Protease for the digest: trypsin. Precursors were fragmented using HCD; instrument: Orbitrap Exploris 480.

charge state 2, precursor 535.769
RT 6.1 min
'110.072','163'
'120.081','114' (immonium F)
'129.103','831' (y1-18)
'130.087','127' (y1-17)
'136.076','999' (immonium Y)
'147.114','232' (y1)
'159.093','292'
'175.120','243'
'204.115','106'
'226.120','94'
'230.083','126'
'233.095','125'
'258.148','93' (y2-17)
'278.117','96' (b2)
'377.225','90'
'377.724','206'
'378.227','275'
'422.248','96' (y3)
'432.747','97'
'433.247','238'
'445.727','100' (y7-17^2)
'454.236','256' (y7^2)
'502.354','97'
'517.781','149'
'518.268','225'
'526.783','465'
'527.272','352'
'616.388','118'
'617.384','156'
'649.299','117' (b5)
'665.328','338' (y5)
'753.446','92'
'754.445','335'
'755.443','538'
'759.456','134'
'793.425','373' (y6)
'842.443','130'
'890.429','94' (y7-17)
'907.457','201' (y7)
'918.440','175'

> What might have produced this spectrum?
YNKNEFQK
Assignment confidence: almost certain, 99%